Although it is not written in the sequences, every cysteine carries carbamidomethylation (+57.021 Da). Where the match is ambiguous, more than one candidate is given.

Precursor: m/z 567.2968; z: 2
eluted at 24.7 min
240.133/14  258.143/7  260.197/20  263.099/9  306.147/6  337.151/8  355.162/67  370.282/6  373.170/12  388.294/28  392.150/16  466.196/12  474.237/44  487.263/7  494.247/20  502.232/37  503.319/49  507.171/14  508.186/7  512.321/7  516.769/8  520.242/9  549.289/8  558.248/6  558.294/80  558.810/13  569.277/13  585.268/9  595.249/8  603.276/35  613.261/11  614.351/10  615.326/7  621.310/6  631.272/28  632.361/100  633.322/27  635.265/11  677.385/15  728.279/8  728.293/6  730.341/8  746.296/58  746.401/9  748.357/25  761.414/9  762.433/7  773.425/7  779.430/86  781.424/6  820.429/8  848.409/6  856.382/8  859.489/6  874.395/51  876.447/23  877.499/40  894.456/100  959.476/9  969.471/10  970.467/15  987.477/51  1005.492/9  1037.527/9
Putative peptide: [Gln->pyro-Glu]-QKDFEDKLK
Confidence in the match: 0.99
Modified residues: cyclisation to pyroglutamate on the N-terminus
Chemical formula: C51H80N12O17
Precursor mass error: +2.3 ppm
Explained intensity: 73%
Bond coverage: 7 of 8
Measured neutral mass: 1132.579 Da
Residues the ladder does not order: Q1-K2
Ions assigned: 240.13 b2, 260.20 y2, 337.15 b3-H2O, 355.16 b3, 370.28 y3-H2O, 373.17 internal-EDK, 388.29 y3, 474.24 a4, 494.25 b8^2, 502.23 b4, 503.32 y4, 507.17 internal-DFED, 520.24 internal-KDFE, 558.29 precursor-H2O^2, 603.28 a5, 613.26 b5-H2O, 614.35 y5-H2O, 631.27 b5, 632.36 y5, 728.29 b6-H2O, 746.30 b6, 761.41 y6-H2O, 779.43 y6, 856.38 b7-H2O, 874.40 b7, 876.45 y7-H2O, 894.46 y7, 969.47 b8-H2O, 987.48 b8

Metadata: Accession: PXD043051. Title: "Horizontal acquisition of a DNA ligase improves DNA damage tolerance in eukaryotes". Organism(s): Adineta vaga. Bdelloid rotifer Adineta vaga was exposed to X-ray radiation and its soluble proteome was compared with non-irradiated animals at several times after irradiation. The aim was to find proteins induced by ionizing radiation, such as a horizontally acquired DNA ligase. Sample conditions: material: whole animal soluble protein extract. Enzymatic digestion was performed using trypsin. The spectra were recorded on timsTOF Pro.